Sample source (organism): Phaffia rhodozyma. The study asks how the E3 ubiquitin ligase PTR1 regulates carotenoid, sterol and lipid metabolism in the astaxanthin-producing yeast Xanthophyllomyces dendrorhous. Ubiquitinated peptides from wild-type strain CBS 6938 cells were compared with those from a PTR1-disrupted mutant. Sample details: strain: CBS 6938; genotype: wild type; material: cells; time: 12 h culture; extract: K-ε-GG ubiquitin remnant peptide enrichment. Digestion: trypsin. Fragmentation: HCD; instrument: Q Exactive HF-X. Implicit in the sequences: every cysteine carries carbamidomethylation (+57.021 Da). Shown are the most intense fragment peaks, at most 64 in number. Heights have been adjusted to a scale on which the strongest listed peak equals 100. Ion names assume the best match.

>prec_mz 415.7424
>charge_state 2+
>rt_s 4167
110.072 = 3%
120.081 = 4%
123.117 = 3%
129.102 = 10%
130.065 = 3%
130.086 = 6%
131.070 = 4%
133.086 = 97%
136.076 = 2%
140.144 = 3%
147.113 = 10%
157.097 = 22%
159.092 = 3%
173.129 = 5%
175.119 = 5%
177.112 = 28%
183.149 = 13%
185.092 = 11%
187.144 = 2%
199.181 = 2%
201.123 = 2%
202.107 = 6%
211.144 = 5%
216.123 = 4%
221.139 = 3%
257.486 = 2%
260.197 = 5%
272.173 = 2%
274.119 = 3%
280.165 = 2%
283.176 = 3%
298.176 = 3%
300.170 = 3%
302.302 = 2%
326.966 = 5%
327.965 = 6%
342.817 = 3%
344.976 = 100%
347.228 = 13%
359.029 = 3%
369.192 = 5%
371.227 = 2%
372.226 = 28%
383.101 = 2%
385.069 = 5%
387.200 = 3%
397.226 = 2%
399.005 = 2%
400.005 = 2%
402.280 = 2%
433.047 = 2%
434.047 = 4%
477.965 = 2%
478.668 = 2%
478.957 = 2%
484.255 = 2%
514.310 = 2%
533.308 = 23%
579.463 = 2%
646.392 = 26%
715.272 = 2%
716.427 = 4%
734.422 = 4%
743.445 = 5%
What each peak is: 147.11 = y1+ | 260.20 = y2+ | 347.23 = y3+ | 533.31 = y4+ | 646.39 = y5+ | 743.45 = y6+ | 372.23 = y6++ | 185.09 = b2+ | 298.18 = b3+ | 484.26 = b4+ | 129.10 = y1-H2O+ | 130.09 = y1-NH3+ | 280.17 = b3-H2O+ | 157.10 = a2+ | 369.19 = int(LWS-H2O) | 387.20 = int(LWS) | 397.23 = int(PLW) | 159.09 = imm. W
Likeliest peptide: SPLWSLK 0.99
Modified residues: none
Molecular formula: C40H63N9O10
Calculated mass: 829.4698 Da
Intensity explained: 33%
Source protein: Uncharacterized conserved protein (A0A0F7ST30)
Protein positions: 81-87
Taxon: Phaffia rhodozyma
Measured neutral mass: 829.470 Da
Order not shown by the fragments: none